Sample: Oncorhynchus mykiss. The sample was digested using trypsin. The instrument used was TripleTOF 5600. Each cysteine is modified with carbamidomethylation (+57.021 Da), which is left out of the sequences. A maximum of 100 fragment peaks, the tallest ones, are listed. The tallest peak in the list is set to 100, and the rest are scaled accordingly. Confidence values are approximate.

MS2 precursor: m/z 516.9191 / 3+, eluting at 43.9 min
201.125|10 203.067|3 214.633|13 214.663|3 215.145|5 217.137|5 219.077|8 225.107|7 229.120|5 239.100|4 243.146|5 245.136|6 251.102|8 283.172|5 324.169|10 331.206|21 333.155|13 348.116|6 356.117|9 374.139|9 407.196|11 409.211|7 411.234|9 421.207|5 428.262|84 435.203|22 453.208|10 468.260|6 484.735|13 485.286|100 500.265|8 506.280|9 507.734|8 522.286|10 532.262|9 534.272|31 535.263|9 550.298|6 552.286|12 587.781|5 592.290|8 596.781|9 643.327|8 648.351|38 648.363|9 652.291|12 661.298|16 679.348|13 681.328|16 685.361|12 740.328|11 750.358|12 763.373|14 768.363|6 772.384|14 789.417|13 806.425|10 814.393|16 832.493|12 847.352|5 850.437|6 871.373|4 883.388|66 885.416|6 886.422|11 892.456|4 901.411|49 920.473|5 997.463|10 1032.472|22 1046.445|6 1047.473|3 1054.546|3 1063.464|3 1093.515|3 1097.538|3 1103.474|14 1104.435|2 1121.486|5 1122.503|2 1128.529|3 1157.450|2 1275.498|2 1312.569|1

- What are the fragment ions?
  331.206 (y3), 428.262 (y4), 214.633 (y4++), 485.286 (y5), 243.146 (y5++), 648.351 (y6), 763.373 (y7), 997.463 (y9), 229.120 (b2), 453.208 (b4), 552.286 (b5), 901.411 (b8), 1121.486 (b10), 411.234 (y4-NH3), 468.260 (y5-NH3), 435.203 (b4-H2O), 534.272 (b5-H2O), 681.328 (b6-H2O), 768.363 (b7-H2O), 883.388 (b8-H2O), 1046.445 (b9-H2O), 1103.474 (b10-H2O), 201.125 (a2), 203.067 (int. SD), 324.169 (int. VSH)

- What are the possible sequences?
  EVSHVFSDYGPGVR (0.99)

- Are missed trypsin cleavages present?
  No site was missed.